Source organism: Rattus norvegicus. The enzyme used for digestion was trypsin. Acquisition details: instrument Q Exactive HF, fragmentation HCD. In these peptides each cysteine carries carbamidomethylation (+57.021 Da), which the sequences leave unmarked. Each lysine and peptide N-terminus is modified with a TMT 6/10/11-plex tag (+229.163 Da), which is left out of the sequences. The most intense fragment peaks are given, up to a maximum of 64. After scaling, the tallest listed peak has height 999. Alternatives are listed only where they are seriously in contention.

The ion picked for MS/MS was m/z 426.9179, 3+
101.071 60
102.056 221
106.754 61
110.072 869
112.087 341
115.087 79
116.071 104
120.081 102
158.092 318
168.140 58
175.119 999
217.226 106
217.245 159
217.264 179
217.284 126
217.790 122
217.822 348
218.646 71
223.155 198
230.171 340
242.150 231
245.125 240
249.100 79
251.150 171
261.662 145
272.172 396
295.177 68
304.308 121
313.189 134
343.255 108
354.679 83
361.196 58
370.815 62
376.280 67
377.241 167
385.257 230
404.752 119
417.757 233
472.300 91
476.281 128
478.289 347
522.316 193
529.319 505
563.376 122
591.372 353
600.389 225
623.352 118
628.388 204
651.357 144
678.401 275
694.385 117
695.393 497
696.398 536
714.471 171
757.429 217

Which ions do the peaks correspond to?
175.12 y1, 272.17 y2, 385.26 y3, 522.32 y4, 261.66 y4++, 651.36 y5, 343.26 b1, 472.30 b2, 529.32 b3, 628.39 b4, 757.43 b5, 158.09 y1-NH3, 600.39 a4, 102.06 immonium E, 110.07 immonium H, 112.09 immonium R-NH3, 230.17 intact tag

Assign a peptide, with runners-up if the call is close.
#1 IEGVEHLPR | 99%

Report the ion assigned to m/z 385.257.
What appears at m/z 385.257 is y3, namely the last 3 residues (LPR), charge 1+.

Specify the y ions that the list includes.
y1, y2, y3, y4 and y5.